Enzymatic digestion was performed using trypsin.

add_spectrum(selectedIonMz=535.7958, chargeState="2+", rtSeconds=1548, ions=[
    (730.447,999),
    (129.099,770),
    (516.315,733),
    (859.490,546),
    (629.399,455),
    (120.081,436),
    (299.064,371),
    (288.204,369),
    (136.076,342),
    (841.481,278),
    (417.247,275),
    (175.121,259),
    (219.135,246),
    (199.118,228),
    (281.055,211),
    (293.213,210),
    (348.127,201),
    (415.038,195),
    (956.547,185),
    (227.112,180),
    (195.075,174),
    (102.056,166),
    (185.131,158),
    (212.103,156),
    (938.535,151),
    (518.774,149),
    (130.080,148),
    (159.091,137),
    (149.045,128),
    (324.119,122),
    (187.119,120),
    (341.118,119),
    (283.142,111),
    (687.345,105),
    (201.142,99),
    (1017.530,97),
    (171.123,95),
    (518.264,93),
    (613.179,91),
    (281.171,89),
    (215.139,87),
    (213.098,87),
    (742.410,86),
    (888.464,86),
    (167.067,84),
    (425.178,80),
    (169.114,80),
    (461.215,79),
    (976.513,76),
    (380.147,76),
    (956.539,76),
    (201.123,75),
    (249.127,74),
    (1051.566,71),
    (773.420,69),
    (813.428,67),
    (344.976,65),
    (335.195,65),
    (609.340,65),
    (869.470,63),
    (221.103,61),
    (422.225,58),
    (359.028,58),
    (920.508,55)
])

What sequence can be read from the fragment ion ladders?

The uncharged mass of the precursor at m/z 535.7958 (2+) is 1069.577 Da.

y-ion ladder, read starting at the C-terminus, from H2O plus a proton (19.018):
y1 175.121: +156.103 = R
y2 288.204: +113.083 = L/I
y3 417.247: +129.043 = E
y4 516.315: +99.068 = V
y5 629.399: +113.084 = L/I
y6 730.447: +101.048 = T
y7 859.490: +129.043 = E
y8 956.539: +97.049 = P
The gap from the last y ion to the whole peptide (MH+) is 114.05, which corresponds to N

The matched peptide is NPETLVELR, calculated mass 1069.577 Da. The steps do not tell L from I, so the letters chosen there are not shown by the ladders.

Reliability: 99%
Peak identities:
* 175.121 = y1
* 288.204 = y2
* 417.247 = y3
* 516.315 = y4
* 629.399 = y5
* 730.447 = y6
* 859.490 = y7
* 956.539 = y8
* 212.103 = b2
* 841.481 = y7-18
* 938.535 = y8-18
* 195.075 = b2-17
* 324.119 = b3-17
* 102.056 = immonium E